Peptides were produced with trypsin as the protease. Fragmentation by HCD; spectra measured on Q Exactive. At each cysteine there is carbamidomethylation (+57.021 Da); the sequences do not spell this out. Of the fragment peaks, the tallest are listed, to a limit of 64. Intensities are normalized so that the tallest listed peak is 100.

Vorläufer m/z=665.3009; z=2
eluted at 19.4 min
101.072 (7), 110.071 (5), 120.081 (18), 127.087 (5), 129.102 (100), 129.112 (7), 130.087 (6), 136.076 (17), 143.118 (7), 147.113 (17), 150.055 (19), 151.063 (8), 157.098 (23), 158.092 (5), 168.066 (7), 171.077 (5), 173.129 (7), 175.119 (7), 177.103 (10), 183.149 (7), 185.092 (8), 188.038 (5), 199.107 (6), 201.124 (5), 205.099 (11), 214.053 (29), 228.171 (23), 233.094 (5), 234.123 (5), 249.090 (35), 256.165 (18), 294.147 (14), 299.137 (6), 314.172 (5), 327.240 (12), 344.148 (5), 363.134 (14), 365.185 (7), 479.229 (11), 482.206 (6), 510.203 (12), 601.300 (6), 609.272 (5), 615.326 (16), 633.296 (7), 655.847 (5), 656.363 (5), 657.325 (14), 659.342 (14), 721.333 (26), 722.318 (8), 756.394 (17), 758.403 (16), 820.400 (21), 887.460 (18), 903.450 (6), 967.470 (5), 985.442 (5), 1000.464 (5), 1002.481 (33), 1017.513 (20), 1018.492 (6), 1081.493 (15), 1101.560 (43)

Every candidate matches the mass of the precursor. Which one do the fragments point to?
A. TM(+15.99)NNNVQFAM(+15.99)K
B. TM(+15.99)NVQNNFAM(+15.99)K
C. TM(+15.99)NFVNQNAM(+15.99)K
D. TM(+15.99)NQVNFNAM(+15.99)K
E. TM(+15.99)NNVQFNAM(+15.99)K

C.

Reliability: 99%
Peak identities:
101.072,imm(Q)
120.081,imm(F)
129.102,y(1)-H2O
130.087,y(1)-NH3
147.113,y(1)
185.092,b(2)-CH4SO
249.090,b(2)
294.147,y(2)
299.137,b(3)-CH4SO
363.134,b(3)
365.185,y(3)
479.229,y(4)
482.206,a(4)
510.203,b(4)
609.272,b(5)
721.333,y(6)
820.400,y(7)
967.470,y(8)
1017.513,y(9)-CH4SO